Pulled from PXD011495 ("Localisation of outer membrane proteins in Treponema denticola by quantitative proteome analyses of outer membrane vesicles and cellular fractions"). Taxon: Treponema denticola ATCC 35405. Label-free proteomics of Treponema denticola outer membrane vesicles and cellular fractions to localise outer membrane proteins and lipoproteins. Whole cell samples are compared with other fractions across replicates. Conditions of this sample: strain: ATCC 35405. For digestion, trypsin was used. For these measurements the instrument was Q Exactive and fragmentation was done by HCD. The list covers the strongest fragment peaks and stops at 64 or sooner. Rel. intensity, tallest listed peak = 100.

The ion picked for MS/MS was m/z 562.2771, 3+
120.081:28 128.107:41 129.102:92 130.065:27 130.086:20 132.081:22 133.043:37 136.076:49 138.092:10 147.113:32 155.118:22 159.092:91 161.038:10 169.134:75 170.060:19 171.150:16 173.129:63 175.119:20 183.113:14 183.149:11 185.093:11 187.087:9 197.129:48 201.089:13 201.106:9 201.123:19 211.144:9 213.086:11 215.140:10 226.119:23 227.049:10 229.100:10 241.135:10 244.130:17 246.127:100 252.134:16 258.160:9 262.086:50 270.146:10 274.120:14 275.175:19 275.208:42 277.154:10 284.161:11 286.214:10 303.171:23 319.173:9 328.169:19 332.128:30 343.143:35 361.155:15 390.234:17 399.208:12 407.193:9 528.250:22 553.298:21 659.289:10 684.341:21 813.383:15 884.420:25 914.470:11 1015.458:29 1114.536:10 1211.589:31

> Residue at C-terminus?
K (lysine).

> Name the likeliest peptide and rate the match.
VTC[Carbamidomethyl]IPVMAEMYDKK
Confidence in the match: 99%
Alternative assignments: -

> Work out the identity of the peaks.
y(1) 147.113
y(2) 275.208
y(3) 390.234
y(4) 553.298
y(4)^2 277.154
y(5) 684.341
y(6) 813.383
y(6)^2 407.193
y(7) 884.420
y(8) 1015.458
y(9) 1114.536
y(10) 1211.589
b(2) 201.123
b(3) 361.155
y(1)-18 129.102
y(1)-17 130.086
b(2)-18 183.113
b(3)-18 343.143
a(2) 173.129
internal PVM 328.169
internal MAE 332.128
internal PVMA 399.208
internal PVMAE 528.250
internal PVMAEM 659.289
Imm-C(cam) 133.043
Imm-Y 136.076

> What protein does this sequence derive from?
Uncharacterized protein TP-0789 domain-containing protein (TDE_2703, Q73J73), residues 185 to 198.

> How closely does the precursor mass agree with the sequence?
Expected m/z 562.2751; deviation +3.6 ppm.